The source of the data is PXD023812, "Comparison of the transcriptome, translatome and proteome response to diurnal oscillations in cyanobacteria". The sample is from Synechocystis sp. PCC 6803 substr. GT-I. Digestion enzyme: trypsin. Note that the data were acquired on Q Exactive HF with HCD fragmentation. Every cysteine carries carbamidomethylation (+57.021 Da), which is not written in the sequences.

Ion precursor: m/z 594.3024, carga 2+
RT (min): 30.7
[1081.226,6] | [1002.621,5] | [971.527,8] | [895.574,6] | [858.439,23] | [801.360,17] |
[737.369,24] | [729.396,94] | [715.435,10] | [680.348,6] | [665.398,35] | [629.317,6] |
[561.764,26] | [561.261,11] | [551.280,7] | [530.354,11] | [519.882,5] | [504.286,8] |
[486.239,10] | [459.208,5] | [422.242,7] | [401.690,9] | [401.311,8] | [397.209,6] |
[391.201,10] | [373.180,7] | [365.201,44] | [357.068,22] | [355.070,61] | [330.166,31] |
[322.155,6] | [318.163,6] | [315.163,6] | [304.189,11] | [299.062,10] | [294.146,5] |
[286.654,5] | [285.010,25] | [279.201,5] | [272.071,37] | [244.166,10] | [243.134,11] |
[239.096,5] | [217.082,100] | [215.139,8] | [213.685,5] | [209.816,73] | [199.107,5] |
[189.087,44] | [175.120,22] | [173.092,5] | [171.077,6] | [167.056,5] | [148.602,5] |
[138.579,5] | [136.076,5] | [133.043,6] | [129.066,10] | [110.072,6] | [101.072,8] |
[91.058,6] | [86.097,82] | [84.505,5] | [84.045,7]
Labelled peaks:
84.045  immonium E-H2O
86.097  immonium L/I
101.072  immonium Q
189.087  a(2)+
215.139  int EL-CO
217.082  b(2)+
243.134  int EL
244.166  y(2)+
330.166  b(3)+
365.201  y(6)++
391.201  y(3)+
459.208  b(4)+
486.239  int PQIM[Oxidation]
504.286  y(4)+
665.398  y(6)-CH4SO+
729.396  y(6)+
858.439  y(7)+
971.527  y(8)+
Suggested sequence: SELEPQIM[Oxidation]PK
Certainty: very high, 99%
Mods: oxidation on M8
Precursor mass error: -0.1 ppm
Bond coverage: 6 of 9
Precursor neutral mass: 1186.590 Da
Order not fixed by the main ion series: S1-E2, P5-Q6, P9-K10